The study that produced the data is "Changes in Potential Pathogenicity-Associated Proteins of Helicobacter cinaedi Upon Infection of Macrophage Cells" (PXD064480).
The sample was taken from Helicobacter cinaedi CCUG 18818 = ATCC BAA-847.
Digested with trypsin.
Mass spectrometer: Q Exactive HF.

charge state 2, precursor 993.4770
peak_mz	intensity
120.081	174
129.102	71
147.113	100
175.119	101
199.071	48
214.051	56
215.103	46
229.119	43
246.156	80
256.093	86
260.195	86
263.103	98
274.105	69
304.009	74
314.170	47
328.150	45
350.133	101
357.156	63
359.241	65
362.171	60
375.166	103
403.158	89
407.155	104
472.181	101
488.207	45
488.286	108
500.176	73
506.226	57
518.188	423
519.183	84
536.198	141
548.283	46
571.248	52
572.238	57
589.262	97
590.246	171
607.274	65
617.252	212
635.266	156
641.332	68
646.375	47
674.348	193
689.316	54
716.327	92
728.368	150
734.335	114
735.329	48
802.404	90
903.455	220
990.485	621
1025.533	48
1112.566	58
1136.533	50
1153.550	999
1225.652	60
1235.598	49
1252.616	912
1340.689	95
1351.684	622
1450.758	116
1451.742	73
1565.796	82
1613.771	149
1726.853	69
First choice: EGSFDVVVYSTQGEEIAR 99%
PTMs: none; Elemental formula: C86H132N22O32; Theoretical neutral mass: 1984.9378 Da; Species: Helicobacter cinaedi; Precursor neutral mass: 1984.939 Da
Peak labels:
y10	1153.550
y11	1252.616
y12	1351.684
y9	990.485
b5-H2O	518.188
y8	903.455
b6-H2O	617.252
y6	674.348
Imm-F	120.081
b6	635.266
b5	536.198
y13	1450.758
b7	734.335
y4	488.286
internal-GSFD	407.155
y1	175.119
internal-SFD	350.133
internal-FD	263.103
b7-H2O	716.327
y7	802.404
b4-H2O	403.158
b3-H2O	256.093
y14	1565.796
y2	246.156
b3	274.105
a6	607.274
y3	359.241
internal-FDV	362.171
y10-NH3	1136.533
y11-NH3	1235.598
internal-DVV	314.170
internal-DV	215.103
Looks chimeric with: ARDNLASPSLSIDASDLIK (2+), giving y1 147.113, y2 260.195, y6 646.375, b7 728.368, b10 1025.533, b11 1112.566, b12 1225.652, b13 1340.689, b16 1613.771, b17 1726.853